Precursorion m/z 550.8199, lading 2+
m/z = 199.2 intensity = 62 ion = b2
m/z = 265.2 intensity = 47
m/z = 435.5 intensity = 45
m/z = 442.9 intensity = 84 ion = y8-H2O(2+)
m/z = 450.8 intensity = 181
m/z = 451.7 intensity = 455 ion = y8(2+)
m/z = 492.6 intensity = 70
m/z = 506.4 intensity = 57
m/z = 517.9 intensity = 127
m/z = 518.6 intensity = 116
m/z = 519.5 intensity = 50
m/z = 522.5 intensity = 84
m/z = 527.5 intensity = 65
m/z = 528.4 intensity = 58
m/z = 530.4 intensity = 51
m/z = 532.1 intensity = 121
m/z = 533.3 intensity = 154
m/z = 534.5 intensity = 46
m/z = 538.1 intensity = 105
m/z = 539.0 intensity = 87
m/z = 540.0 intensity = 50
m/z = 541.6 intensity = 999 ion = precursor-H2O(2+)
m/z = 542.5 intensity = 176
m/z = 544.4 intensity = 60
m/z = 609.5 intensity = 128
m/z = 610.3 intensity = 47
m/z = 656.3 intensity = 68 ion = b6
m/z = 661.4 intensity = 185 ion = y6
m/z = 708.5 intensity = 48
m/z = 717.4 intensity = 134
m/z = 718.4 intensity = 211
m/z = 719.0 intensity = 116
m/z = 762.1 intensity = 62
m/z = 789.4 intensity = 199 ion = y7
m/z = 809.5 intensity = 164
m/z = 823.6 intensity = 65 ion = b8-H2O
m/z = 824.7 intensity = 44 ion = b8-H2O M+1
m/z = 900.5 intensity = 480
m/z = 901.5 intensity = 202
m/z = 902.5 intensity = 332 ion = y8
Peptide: VVIQTDGQLK
Match confidence: 98%
Calculated mass: 1099.6237 Da; Error: +1.4 ppm; Share of listed intensity explained: 43%; Backbone bonds with an ion: 4 of 9; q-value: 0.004; Order taken from the database: T5-D6, G7-K10

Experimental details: The study covers Bathymodiolus thermophilus and Bathymodiolus azoricus. The sample: material: gill tissue. Protein cleavage by trypsin. Low-resolution MS/MS; allow 0.5 m/z on fragment masses.